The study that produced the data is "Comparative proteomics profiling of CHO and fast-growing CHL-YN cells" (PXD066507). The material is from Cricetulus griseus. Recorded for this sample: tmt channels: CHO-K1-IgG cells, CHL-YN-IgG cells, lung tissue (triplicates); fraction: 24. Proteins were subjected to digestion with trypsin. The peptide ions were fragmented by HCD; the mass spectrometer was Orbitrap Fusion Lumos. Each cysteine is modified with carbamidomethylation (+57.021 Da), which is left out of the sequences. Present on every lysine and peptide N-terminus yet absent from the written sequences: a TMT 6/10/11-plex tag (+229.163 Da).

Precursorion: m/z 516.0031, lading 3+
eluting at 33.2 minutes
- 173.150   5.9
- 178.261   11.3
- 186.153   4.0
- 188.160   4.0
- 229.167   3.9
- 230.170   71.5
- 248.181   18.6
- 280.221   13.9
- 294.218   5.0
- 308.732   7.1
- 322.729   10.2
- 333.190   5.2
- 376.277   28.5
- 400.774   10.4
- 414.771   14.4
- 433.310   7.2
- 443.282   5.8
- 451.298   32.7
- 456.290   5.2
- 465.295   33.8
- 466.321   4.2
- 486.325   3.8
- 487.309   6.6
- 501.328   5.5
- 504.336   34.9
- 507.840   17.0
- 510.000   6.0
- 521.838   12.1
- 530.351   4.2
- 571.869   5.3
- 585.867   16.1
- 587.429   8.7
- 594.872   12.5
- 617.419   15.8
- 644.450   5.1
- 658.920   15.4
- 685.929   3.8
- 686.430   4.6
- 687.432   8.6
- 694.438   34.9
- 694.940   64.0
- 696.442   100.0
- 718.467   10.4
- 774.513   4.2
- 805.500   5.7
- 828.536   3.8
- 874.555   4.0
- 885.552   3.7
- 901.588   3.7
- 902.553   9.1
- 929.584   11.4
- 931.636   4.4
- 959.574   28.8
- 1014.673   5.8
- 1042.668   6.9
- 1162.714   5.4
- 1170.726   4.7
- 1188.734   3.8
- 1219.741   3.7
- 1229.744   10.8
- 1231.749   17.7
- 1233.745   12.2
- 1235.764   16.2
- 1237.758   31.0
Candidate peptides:
#1 KGPSTIQK (99%)
Modified residues: only the fixed ones
Chemical formula: C61[13C]12H127N14[15N]3O18
Calculated mass: 1544.9859 Da
Error: +1.0 ppm
Explained intensity: 41%
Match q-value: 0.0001
Taxon: Cricetulus griseus
Fragment matches: 376.277 -> y1, 504.336 -> y2, 617.419 -> y3, 718.467 -> y4, 805.500 -> y5, 902.553 -> y6, 959.574 -> y7, 587.429 -> b1, 294.218 -> b1(2+), 644.450 -> b2, 322.729 -> b2(2+), 828.536 -> b4, 414.771 -> b4(2+), 929.584 -> b5, 465.295 -> b5(2+), 1042.668 -> b6, 521.838 -> b6(2+), 1170.726 -> b7, 585.867 -> b7(2+), 486.325 -> y2-H2O, 487.309 -> y2-NH3, 456.290 -> b5-H2O(2+), 901.588 -> a5, 1014.673 -> a6, 510.000 -> precursor-H2O(3+), 230.170 -> tag ion